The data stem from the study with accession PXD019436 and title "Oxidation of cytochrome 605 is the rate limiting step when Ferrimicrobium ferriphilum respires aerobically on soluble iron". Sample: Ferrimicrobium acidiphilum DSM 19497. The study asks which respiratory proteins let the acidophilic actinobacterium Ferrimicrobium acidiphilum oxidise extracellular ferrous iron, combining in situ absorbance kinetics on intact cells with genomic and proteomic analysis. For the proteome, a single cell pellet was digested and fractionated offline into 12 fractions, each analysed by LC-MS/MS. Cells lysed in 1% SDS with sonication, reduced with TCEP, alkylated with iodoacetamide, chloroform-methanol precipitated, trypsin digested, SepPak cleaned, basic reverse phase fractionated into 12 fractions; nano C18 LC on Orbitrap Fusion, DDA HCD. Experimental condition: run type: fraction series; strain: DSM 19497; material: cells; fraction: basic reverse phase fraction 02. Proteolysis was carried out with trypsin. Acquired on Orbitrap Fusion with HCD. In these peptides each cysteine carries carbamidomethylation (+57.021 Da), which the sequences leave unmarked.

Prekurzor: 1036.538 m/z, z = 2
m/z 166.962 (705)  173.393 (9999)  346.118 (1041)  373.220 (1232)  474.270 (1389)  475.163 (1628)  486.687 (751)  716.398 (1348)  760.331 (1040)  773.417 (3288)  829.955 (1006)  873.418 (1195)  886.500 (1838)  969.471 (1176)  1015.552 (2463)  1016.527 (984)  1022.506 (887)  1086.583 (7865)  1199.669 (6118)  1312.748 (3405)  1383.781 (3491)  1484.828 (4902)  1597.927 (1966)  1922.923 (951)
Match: CANELTALLAEIGELTPTR
Probability correct: 99%
Other possibilities: none close
PTMs: only the fixed ones
Elemental formula: C88H150N24O31S
Calculated mass: 2071.0620 Da
Explained intensity: 75%
Backbone bonds with an ion: 13 of 18
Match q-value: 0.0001
Organism: Ferrimicrobium acidiphilum
Order not shown by the fragments: C1-N3, E14-L15, P17-R19
Matched peaks: b3 at 346.12 | y3 at 373.22 | y4 at 474.27 | b4 at 475.16 | y6 at 716.40 | b7 at 760.33 | y7 at 773.42 | b8 at 873.42 | y8 at 886.50 | b9-NH3 at 969.47 | y9 at 1015.55 | y10 at 1086.58 | y11 at 1199.67 | y12 at 1312.75 | y13 at 1383.78 | y14 at 1484.83 | y15 at 1597.93